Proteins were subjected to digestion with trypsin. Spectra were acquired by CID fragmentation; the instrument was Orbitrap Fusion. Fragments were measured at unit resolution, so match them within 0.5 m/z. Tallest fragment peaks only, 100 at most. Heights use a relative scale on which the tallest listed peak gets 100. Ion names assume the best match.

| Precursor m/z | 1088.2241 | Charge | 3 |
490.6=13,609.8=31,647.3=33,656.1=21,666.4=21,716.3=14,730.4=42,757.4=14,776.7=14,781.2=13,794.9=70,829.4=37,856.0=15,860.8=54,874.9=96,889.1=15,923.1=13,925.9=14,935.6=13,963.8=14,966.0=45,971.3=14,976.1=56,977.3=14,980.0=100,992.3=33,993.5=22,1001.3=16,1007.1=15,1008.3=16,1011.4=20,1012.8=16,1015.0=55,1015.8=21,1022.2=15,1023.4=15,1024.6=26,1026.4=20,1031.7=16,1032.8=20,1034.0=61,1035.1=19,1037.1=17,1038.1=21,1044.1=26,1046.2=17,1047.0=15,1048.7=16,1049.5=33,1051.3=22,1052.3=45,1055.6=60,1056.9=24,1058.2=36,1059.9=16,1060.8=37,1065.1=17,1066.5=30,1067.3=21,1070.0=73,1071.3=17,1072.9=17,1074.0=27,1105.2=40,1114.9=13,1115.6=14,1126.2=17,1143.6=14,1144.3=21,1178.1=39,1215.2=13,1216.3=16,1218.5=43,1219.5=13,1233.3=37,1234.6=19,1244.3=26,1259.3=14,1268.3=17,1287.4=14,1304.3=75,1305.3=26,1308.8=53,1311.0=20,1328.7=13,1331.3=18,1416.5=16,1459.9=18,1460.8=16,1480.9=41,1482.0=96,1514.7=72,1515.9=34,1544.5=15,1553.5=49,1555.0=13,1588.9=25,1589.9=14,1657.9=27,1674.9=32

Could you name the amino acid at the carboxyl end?
R (arginine).

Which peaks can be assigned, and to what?
b15²⁺: 980.0
b13²⁺: 874.9
y25²⁺: 1482.0
y11: 1304.3
b12²⁺: 794.9
y8: 976.1
b21²⁺: 1308.8
y16²⁺: 966.0
b9: 1218.5
b11²⁺: 730.4
b24²⁺: 1480.9
y9: 1105.2
y10: 1233.3
b7: 992.3
y5: 647.3
b9²⁺: 609.8
y11 iso1: 1305.3
b10²⁺: 666.4
b18²⁺: 1144.3
b23²⁺: 1416.5
b25²⁺: 1544.5
y7: 889.1
y8 iso1: 977.3
b9 iso1: 1219.5

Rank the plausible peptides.
(tmt)-APLRPEVPEIQEC(cam)PIAQESLESQEQR
Confidence: firm
Runners-up: none